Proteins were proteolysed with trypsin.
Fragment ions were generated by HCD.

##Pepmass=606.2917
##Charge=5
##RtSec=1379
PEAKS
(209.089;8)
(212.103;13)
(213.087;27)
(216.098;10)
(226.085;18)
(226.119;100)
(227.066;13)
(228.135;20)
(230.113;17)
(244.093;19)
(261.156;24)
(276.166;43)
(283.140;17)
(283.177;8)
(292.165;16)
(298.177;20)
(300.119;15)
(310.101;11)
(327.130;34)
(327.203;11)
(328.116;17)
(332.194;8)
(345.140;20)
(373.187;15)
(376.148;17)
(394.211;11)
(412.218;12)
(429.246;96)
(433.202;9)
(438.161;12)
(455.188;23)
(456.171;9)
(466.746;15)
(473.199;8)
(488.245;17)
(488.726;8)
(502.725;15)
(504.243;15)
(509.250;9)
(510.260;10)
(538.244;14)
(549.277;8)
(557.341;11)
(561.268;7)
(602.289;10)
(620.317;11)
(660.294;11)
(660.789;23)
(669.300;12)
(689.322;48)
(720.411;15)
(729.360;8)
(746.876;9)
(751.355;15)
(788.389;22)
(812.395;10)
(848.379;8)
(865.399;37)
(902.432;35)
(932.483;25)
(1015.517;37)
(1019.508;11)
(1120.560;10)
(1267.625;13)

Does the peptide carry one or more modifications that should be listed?
No.

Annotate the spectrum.
261.16	y2
332.19	y3
429.25	y4
557.34	y5
720.41	y6
932.48	y8
466.75	y8 2+
1019.51	y9
510.26	y9 2+
1120.56	y10
1267.63	y11
746.88	y13 2+
244.09	b2
345.14	b3
473.20	b4
669.30	b12 2+
412.22	y4-NH3
788.39	y14-H2O 2+
226.09	b2-H2O
227.07	b2-NH3
327.13	b3-H2O
328.12	b3-NH3
455.19	b4-H2O
456.17	b4-NH3
502.73	b9-NH3 2+
538.24	b10-NH3 2+
660.29	b12-H2O 2+
660.79	b12-NH3 2+
216.10	a2
212.10	internal NP
213.09	internal PD
226.12	internal QP
230.11	internal TQ
283.14	internal QPG
283.18	internal PGK
292.17	internal YK
300.12	internal SPD
373.19	internal PQF
376.15	internal PDY
504.24	internal PDYK
549.28	internal PGKEH
561.27	internal PQFTS
620.32	internal PGKEHA

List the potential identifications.
QDTQPGKEHAMNPTPQFTSPDYKPANK (firm, 99%)

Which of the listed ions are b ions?
b2, b3, b4 and b12.

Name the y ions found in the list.
y2, y3, y4, y5, y6, y8, y9, y10, y11 and y13.

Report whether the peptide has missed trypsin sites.
n = 1; after K7.

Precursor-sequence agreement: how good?
Error +1.0 ppm vs. calculated m/z 606.2911.